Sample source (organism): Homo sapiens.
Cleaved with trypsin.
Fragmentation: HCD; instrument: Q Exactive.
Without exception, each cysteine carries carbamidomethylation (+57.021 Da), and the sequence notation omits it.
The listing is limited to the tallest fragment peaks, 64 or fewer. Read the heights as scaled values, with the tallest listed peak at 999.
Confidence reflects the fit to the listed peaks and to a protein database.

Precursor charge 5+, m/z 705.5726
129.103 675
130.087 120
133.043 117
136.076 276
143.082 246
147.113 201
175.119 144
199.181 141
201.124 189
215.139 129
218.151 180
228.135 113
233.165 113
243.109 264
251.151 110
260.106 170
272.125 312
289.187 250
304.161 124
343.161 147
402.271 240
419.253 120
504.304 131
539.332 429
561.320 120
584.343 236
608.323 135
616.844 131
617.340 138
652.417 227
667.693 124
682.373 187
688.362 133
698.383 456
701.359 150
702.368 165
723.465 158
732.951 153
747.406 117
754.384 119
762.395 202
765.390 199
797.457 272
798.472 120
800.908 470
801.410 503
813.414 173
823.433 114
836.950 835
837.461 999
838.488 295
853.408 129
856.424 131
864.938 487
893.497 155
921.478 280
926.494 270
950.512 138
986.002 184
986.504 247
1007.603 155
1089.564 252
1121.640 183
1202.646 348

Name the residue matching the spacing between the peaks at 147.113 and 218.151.
For a gap of 71.038, the match is alanine (A), with residue mass 71.037.

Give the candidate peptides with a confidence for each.
* AGNLDKVVEYLKGGIDINTCNQNGLNALHLAAK: 99%

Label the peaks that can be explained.
129.103	y1-18
130.087	y1-17
133.043	Imm-C(cam)
136.076	Imm-Y
143.082	int AA
147.113	y1
201.124	y2-17
218.151	y2
228.135	int NL
243.109	b3
251.151	int LH
289.187	y3
343.161	int NLD
402.271	y4
419.253	y8^2
504.304	y10^2
539.332	y5
561.320	y11^2
616.844	y12-17^2
617.340	y12-17^2 isotope
652.417	y6
667.693	b19^3
682.373	y13^2
698.383	b7
762.395	y14^2
797.457	b8
836.950	b16^2
893.497	b17^2
926.494	b9
950.512	b18^2
1007.603	y10
1089.564	b10
1121.640	y11
1202.646	b11